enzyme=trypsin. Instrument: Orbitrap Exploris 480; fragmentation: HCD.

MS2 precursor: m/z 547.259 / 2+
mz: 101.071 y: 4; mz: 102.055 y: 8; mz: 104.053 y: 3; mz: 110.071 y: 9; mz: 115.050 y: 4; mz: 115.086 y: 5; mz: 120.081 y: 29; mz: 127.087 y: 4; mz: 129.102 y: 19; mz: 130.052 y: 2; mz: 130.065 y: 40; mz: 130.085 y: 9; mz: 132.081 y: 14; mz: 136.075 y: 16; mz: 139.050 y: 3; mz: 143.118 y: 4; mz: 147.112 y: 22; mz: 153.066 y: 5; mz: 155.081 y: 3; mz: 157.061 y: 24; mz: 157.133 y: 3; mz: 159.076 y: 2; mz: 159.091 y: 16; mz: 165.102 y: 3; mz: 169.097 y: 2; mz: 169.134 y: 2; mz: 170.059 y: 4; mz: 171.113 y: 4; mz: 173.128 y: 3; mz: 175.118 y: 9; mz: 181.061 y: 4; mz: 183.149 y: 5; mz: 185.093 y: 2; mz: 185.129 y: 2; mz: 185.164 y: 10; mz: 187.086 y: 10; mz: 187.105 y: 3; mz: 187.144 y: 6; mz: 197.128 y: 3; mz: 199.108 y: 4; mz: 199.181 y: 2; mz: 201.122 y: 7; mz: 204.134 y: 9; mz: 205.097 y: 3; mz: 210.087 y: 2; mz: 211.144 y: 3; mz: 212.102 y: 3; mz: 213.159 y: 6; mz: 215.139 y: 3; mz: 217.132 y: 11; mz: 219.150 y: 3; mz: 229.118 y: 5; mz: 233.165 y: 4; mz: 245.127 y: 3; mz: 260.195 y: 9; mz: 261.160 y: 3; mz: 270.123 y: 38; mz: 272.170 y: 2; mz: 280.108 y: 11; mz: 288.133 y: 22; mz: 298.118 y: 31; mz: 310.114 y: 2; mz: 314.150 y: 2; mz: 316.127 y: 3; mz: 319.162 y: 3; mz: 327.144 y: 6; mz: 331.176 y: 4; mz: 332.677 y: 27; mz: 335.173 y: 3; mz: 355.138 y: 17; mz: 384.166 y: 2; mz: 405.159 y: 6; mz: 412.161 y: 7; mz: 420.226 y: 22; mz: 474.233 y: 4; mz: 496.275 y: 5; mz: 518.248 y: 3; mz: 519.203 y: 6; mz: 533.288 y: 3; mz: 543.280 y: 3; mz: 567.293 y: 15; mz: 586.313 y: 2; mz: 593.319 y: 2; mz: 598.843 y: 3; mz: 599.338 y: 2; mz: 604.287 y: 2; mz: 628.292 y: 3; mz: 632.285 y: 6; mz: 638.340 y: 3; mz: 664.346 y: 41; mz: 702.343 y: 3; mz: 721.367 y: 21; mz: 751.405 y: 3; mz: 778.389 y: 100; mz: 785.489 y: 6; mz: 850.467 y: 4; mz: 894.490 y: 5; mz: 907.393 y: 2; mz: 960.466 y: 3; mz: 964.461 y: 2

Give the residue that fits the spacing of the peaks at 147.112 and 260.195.
Measured gap 113.083 versus residue mass 113.084: a match to leucine or isoleucine (L/I).

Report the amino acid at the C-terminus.
K, lysine.

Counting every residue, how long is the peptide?
Number of residues: 9.

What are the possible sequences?
EWGGPFC(+57.02)LK (confidence 0.99)

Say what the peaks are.
102.055: a1, 115.050: GG internal, 120.081: imm(F), 127.087: GP-CO internal, 129.102: y1-H2O, 130.085: y1-NH3, 147.112: y1, 155.081: GP internal, 159.091: imm(W), 212.102: GGP internal, 217.132: PF-CO internal, 245.127: PF internal, 260.195: y2, 288.133: a2, 298.118: b2-H2O, 316.127: b2, 332.677: y5²⁺, 355.138: b3-H2O, 405.159: PFC(+57.02) internal, 412.161: b4-H2O, 420.226: y3, 567.293: y4, 664.346: y5, 721.367: y6, 778.389: y7, 964.461: y8

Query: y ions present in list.
y1, y2, y3, y4, y5, y6, y7 and y8.

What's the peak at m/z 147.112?
You are looking at y1 at m/z 147.112, which corresponds to the last residue (K), charge 1+.

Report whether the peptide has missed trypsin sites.
No missed cleavages.